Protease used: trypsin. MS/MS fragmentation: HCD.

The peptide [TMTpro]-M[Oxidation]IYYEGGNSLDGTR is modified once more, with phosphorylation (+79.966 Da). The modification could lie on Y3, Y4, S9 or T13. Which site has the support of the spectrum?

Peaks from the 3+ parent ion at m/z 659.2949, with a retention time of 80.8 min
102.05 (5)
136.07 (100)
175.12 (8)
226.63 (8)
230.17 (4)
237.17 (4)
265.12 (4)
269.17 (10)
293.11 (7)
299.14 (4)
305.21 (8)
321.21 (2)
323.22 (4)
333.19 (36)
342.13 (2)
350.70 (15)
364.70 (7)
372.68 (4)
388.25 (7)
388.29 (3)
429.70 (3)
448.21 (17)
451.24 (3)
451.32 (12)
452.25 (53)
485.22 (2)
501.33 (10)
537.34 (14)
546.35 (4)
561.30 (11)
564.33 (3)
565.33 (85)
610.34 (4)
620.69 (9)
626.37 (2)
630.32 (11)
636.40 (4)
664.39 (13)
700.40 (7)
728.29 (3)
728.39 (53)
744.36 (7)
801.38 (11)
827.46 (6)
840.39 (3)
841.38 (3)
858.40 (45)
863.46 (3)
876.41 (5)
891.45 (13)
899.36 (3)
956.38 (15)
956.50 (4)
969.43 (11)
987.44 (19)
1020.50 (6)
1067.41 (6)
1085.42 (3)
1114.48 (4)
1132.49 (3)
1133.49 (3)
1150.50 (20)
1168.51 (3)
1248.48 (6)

The peptide is [TMTpro]-M[Oxidation]IYYEGGNS[Phospho]LDGTR, with the modification on S9. Ion(s) y3 at 333.19, y4 at 448.21 and y5 at 561.30: match for S9, no match for T13. Judged by b4 at 891.45, y9 at 956.38 and b5 at 1020.50, the fit is to S9 and not to Y4. The fragment evidence, b3 at 728.39, b4 at 891.45 and y9 at 956.38, agrees with S9 but not with Y3.

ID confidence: 99%
Fragment ions: 102.05: immonium E | 136.07: immonium Y | 175.12: y1 | 265.12: int. YE-CO | 293.11: int. YE | 305.21: tag ion | 333.19: y3 | 372.68: y7-H3PO4^2+ | 429.70: y9-H3PO4^2+ | 448.21: y4 | 452.25: b1 | 501.33: b2-CH4SO | 537.34: a2 | 561.30: y5 | 565.33: b2 | 630.32: y6-H3PO4 | 664.39: b3-CH4SO | 700.40: a3 | 728.29: y6 | 728.39: b3 | 744.36: y7-H3PO4 | 801.38: y8-H3PO4 | 827.46: b4-CH4SO | 858.40: y9-H3PO4 | 863.46: a4 | 891.45: b4 | 899.36: y8 | 956.38: y9 | 956.50: b5-CH4SO | 987.44: y10-H3PO4 | 1020.50: b5 | 1067.41: y10-H2O | 1085.42: y10 | 1150.50: y11-H3PO4 | 1248.48: y11